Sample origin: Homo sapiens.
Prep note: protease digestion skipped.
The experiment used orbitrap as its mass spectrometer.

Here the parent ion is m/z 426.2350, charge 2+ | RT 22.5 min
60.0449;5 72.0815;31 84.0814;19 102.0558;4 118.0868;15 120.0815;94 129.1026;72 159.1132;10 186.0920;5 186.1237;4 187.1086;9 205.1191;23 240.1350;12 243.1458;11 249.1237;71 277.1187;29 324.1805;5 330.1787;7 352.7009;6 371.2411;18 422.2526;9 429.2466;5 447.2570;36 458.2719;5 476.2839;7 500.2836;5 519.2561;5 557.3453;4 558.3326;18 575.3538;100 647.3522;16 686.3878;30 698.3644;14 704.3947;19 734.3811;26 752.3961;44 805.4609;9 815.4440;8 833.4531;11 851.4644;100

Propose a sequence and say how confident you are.
FEKGGKSV, confident, 99%

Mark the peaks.
Imm-S = 60.0449; Imm-V = 72.0815; Imm-K-NH3 = 84.0814; Imm-E = 102.0558; y(1)+ = 118.0868; Imm-F = 120.0815; internal KG = 186.1237; y(2)-H2O+ = 187.1086; y(2)+ = 205.1191; internal KGG = 243.1458; a(2)+ = 249.1237; b(2)+ = 277.1187; b(6)++ = 324.1805; internal GGKS = 330.1787; y(7)++ = 352.7009; internal KGGK = 371.2411; y(5)-H2O+ = 429.2466; y(5)+ = 447.2570; b(5)+ = 519.2561; y(6)-H2O+ = 557.3453; y(6)-NH3+ = 558.3326; y(6)+ = 575.3538; b(6)+ = 647.3522; y(7)-H2O+ = 686.3878; y(7)+ = 704.3947; b(7)+ = 734.3811; precursor+ = 851.4644